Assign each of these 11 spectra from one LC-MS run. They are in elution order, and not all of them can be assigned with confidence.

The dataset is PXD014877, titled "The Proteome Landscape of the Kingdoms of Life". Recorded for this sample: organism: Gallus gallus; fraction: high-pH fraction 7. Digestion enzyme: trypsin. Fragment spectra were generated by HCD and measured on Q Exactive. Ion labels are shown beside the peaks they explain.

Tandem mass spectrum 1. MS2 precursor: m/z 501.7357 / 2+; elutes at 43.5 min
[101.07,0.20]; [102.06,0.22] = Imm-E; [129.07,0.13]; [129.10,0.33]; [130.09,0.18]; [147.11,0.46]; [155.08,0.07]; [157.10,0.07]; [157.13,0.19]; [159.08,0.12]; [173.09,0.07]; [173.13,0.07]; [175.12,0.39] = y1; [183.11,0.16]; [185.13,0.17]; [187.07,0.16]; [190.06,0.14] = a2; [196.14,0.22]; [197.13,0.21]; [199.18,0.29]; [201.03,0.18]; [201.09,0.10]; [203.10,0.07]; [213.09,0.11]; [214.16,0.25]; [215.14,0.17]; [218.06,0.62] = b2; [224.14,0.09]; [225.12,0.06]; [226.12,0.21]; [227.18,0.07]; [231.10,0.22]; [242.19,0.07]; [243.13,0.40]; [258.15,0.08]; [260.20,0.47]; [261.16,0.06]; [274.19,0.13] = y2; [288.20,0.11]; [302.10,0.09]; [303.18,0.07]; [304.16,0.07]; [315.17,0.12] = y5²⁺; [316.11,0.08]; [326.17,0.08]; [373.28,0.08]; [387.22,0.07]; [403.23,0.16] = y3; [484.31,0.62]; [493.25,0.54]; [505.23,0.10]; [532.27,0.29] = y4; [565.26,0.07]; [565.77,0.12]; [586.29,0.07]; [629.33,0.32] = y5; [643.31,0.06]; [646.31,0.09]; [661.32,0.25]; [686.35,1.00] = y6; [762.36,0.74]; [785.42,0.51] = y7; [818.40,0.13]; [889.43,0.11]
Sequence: GC[+57.0215]VGPEEVR
Match probability: 99%
Matched intensity: 30%

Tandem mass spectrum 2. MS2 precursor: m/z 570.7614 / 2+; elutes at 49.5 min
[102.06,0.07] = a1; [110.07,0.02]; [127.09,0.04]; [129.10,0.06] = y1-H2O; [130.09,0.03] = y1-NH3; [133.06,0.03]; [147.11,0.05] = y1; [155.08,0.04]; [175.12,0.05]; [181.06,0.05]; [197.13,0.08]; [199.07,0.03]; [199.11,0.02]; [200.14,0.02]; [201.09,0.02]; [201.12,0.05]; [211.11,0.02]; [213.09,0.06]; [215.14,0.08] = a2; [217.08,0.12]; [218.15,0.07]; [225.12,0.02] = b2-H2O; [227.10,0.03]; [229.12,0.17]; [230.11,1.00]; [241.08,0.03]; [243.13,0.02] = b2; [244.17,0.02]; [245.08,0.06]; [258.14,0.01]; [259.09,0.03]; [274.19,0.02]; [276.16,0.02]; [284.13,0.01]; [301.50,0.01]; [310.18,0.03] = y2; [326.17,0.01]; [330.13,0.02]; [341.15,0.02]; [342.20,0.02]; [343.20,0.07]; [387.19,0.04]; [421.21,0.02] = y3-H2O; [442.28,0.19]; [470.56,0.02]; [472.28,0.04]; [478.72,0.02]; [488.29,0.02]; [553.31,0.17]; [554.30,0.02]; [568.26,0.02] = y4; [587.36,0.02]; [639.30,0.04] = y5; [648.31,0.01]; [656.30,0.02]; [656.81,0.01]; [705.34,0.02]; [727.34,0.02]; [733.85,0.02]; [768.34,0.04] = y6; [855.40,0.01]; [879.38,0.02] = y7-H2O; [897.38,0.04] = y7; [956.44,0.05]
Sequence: ELEEAEEYK as its M+1 isotope
Match probability: 90%
Matched intensity: 16%

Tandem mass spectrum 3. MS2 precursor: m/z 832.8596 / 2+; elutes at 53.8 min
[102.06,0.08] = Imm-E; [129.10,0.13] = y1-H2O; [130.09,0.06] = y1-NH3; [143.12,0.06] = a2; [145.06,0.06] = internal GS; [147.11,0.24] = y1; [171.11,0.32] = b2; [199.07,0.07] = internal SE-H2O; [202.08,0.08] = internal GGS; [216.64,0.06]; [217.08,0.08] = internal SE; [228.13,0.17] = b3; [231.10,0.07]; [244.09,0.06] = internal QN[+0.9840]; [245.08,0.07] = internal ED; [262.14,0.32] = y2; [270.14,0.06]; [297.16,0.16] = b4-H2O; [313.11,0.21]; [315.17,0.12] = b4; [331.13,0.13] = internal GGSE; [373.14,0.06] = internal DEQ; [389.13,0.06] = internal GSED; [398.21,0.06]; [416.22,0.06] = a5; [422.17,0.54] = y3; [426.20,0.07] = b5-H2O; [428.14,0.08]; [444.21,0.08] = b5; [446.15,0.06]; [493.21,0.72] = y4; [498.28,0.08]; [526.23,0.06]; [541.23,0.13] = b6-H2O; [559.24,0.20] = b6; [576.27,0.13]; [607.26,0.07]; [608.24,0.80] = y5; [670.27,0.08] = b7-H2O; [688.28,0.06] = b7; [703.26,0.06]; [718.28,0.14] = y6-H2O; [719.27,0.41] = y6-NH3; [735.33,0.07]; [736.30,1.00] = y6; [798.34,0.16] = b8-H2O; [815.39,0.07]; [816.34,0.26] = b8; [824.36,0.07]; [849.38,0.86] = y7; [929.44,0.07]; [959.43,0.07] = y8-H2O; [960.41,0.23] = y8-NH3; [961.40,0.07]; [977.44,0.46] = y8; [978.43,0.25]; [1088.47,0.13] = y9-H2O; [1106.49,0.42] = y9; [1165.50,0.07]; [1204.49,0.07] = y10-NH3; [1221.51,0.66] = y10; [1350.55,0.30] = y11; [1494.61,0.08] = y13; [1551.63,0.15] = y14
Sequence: LGGSEDEQIQN[+0.9840]AC[+57.0215]DK
Match probability: 98%
Matched intensity: 86%

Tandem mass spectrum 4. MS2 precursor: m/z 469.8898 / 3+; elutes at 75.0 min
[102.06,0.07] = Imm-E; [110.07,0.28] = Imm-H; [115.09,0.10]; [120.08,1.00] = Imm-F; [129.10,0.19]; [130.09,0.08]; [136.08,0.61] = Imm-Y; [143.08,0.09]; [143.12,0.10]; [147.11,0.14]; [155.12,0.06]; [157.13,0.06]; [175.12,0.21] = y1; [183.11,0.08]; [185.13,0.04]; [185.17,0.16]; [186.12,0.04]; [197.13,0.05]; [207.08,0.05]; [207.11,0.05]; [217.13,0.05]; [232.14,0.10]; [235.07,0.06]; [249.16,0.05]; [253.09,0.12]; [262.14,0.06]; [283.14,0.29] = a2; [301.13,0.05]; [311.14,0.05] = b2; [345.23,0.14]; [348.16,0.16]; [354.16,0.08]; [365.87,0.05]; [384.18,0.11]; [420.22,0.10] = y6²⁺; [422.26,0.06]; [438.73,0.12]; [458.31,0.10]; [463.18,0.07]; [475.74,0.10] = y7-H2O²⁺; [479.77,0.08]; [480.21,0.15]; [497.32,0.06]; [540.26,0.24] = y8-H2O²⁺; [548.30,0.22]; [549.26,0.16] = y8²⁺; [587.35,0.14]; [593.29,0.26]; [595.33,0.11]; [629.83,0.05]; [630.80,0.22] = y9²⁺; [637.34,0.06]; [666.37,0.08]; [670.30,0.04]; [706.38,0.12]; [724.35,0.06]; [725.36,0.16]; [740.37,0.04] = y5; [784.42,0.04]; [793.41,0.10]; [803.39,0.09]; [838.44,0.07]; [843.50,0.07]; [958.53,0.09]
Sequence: FYEEVH[+57.0215]ELER
Match probability: 45%
Next best: FYEEVHE[+57.0215]LER (10%); FYEEVHELE[+57.0215]R (10%)

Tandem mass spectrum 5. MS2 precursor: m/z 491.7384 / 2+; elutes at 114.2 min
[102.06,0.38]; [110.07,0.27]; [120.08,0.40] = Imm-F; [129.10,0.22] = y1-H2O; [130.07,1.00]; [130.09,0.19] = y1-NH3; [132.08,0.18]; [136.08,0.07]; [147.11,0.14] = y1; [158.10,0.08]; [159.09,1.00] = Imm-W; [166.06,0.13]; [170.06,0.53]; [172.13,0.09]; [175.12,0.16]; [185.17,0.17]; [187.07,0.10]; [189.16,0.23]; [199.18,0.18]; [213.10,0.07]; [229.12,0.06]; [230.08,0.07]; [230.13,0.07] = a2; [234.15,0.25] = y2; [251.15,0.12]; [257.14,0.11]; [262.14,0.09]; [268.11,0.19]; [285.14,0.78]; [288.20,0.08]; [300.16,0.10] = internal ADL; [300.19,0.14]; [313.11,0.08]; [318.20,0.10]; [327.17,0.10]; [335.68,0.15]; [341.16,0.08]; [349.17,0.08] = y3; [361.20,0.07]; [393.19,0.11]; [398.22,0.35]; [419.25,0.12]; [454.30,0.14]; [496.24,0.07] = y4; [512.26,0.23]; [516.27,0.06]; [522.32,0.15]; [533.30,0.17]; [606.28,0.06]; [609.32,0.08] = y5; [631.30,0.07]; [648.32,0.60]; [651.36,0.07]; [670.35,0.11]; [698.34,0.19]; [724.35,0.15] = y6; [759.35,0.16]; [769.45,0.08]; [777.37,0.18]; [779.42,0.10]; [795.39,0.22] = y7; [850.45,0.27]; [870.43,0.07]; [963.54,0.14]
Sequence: WADLFDSK as its M+1 isotope
Match probability: 99%
Matched intensity: 24%

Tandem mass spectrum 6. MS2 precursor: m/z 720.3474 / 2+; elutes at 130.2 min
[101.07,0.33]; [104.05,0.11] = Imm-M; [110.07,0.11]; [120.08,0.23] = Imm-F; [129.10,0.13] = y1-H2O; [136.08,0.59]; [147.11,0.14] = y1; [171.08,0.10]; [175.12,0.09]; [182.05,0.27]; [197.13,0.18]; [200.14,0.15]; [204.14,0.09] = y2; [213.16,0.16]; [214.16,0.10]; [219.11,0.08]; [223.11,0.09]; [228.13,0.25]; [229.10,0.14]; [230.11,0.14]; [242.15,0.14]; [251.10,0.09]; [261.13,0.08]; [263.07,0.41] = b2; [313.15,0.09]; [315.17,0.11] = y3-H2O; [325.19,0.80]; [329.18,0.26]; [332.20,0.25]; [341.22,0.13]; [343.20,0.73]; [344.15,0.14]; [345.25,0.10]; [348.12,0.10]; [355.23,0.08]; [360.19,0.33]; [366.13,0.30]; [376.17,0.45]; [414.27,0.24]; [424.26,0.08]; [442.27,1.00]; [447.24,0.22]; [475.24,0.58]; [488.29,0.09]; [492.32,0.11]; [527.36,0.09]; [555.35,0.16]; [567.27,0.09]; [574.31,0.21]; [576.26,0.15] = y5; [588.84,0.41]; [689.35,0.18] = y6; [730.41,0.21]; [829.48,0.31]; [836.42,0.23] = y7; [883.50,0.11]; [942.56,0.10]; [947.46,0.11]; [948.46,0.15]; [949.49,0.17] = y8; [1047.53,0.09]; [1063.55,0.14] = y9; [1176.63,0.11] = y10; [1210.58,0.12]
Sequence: DM[+15.9949]LNLFIENEGK as its M+1 isotope
Match probability: 99%
Matched intensity: 16%

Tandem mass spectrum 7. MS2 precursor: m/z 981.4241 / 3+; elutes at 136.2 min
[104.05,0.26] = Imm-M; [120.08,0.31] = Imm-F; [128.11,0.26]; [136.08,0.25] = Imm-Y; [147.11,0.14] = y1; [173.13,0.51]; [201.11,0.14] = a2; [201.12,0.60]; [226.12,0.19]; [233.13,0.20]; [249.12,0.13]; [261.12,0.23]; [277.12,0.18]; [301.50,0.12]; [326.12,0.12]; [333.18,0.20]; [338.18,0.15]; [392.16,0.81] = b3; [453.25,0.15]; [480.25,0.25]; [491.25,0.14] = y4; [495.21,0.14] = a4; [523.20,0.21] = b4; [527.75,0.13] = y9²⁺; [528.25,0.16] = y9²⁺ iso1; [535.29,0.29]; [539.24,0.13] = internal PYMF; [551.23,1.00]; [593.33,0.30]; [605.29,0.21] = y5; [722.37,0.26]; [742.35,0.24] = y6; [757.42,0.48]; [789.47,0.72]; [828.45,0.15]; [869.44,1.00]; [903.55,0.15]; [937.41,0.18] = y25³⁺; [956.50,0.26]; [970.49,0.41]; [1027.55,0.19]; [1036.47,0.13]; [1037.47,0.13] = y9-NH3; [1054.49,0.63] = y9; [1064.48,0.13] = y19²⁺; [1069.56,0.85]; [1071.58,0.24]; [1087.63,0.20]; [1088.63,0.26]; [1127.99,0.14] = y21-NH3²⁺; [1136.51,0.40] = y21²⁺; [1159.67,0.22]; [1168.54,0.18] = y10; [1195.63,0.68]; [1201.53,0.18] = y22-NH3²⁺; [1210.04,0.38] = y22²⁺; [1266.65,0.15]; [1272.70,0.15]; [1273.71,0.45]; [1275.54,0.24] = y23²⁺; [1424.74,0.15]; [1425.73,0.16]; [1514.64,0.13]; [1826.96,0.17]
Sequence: MPYMFGSGSLLEDGC[+57.0215]QNPSQHNEQSK as its M+1 isotope
Match probability: 90%
Matched intensity: 32%

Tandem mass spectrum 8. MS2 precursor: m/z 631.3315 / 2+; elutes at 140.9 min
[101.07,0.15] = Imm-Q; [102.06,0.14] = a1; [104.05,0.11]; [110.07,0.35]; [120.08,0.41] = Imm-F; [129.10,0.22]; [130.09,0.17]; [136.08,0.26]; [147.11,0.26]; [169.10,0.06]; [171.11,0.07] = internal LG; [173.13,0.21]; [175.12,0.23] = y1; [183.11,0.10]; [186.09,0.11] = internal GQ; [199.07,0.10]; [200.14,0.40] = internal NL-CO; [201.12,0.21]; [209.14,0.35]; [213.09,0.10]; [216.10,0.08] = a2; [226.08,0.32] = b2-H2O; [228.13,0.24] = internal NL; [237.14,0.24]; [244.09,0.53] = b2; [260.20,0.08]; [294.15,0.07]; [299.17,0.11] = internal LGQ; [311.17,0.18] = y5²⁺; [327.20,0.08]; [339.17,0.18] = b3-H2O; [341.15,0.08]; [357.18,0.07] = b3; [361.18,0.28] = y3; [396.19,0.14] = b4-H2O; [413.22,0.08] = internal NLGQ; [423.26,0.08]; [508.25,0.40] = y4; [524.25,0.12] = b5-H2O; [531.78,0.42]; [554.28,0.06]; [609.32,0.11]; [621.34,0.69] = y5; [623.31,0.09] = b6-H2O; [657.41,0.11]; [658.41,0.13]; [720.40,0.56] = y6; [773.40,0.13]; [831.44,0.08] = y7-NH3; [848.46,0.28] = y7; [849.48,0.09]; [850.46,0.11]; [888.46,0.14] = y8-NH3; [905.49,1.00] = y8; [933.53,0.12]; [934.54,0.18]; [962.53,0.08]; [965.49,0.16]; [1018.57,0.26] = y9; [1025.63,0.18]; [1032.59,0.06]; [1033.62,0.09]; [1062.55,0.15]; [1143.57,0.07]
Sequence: ENLGQVLFGER
Match probability: 99%
Matched intensity: 58%

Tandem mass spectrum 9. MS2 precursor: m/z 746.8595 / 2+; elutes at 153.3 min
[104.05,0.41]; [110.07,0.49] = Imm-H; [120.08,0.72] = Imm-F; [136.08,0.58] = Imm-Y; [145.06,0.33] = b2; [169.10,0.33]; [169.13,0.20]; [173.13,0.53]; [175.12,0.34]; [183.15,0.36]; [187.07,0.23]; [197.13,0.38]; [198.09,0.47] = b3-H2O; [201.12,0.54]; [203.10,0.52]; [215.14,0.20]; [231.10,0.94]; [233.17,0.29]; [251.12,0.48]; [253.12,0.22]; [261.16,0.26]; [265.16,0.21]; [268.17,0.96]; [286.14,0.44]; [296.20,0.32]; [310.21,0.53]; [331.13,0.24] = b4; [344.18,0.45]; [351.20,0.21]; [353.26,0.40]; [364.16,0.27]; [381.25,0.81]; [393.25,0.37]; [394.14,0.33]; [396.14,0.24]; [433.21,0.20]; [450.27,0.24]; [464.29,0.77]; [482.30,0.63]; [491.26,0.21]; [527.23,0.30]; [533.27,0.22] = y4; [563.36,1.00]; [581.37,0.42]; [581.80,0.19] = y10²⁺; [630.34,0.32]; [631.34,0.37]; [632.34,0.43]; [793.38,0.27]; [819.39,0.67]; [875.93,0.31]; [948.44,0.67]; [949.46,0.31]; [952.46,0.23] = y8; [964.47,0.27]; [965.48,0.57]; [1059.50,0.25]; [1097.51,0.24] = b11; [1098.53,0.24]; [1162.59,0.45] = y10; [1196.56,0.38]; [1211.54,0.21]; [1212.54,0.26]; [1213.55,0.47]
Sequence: GSADPLNSAFHLTY
Match probability: 70%

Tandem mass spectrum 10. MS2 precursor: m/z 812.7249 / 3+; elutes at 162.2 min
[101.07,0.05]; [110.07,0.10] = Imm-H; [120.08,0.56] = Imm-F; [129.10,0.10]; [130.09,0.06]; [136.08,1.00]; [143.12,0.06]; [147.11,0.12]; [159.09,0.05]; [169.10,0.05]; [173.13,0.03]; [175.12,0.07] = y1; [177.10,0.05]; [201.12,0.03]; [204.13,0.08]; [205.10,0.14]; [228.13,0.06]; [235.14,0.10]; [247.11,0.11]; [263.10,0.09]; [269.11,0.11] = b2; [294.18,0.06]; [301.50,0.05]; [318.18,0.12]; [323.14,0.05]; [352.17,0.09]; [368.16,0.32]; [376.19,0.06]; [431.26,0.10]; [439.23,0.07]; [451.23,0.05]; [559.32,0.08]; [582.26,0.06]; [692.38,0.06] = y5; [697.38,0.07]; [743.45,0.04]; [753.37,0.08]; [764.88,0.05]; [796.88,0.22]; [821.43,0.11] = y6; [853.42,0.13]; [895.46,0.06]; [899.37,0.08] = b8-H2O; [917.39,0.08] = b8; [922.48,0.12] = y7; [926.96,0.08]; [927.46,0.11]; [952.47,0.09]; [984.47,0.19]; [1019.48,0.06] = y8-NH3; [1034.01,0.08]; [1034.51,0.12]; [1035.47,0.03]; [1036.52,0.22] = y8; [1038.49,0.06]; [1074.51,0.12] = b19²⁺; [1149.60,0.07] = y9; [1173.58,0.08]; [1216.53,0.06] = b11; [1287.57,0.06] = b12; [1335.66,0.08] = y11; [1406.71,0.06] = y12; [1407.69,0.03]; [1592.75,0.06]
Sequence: MHDAVDFTLADAINTEFK[+57.0215]ANR
Match probability: 70%

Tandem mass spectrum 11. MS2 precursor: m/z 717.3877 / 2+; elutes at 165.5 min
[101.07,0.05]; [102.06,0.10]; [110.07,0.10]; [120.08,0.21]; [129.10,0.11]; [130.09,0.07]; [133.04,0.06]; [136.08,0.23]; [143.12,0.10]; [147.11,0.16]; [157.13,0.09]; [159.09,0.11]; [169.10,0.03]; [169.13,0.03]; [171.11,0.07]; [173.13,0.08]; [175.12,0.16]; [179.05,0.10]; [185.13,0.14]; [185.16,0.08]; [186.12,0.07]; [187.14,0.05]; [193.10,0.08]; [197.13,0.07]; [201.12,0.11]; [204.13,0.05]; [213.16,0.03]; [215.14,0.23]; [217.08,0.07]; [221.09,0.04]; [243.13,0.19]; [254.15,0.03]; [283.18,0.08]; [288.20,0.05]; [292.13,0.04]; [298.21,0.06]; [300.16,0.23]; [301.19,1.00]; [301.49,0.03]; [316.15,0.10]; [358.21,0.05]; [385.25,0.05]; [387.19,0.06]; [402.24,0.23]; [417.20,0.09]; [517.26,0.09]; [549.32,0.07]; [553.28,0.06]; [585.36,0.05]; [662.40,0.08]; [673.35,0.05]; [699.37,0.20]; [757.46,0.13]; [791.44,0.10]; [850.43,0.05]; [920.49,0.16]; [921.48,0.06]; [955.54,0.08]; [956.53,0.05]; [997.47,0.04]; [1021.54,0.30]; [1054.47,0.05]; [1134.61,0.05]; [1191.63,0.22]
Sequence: unidentified